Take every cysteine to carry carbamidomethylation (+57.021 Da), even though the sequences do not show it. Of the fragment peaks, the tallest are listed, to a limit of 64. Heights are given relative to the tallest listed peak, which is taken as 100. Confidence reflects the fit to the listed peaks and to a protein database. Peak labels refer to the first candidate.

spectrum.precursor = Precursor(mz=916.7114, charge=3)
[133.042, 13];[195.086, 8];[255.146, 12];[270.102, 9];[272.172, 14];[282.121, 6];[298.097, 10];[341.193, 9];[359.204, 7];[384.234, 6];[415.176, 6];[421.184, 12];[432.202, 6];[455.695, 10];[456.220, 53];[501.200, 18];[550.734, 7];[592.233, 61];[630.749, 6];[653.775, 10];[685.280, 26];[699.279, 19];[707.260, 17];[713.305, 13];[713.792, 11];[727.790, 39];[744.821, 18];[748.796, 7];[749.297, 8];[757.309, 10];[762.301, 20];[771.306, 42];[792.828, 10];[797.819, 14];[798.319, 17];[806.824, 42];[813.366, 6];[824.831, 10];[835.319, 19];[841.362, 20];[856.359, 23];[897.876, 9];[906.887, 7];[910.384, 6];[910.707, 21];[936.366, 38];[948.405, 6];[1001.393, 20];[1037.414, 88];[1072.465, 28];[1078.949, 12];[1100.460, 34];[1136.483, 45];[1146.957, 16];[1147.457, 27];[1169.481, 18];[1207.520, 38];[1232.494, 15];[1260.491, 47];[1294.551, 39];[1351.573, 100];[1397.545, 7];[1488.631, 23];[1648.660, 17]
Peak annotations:
ion	m/z
C(cam) immonium	133.042
int(HG)	195.086
y2-NH3	255.146
int(CH-CO)	270.102
y2	272.172
int(HGS)	282.121
int(CH)	298.097
b3	341.193
y3-NH3	415.176
b7 2+	421.184
y3	432.202
b4	456.220
b8 2+	501.200
b9 2+	550.734
y4	592.233
b10 2+	630.749
b11 2+	699.279
y5	707.260
b6	713.305
b12 2+	727.790
y13 2+	744.821
b13-H2O 2+	762.301
b13 2+	771.306
b14-H2O 2+	797.819
b14-H2O 2+ 13C	798.319
b14 2+	806.824
a7	813.366
y14 2+	824.831
y6	835.319
b7	841.362
b15 2+	856.359
b16-H2O 2+	897.876
b16 2+	906.887
prec-H2O 3+	910.707
y7	936.366
b17-H2O 2+	948.405
b8	1001.393
y8	1037.414
a9	1072.465
b19 2+	1078.949
b9	1100.460
y9	1136.483
y19 2+	1146.957
y19 2+ 13C	1147.457
y10	1207.520
a10	1232.494
b10	1260.491
y11	1294.551
y12	1351.573
b11	1397.545
y13	1488.631
y14	1648.660
Shortlist:
1. SPRDPCQCVCHGSAVTTQDCCPR (confidence 99%)
PTMs: only the fixed ones
Mass error: +1.2 ppm
Protein match: Perforin-1 (PRF1, P14222)
Precursor neutral mass: 2747.112 Da
Stretches of unproven order: S1-R3, P5-C6, P22-R23

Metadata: Species: Homo sapiens. The proteins had been digested by trypsin. Tandem mass spectra were obtained by HCD.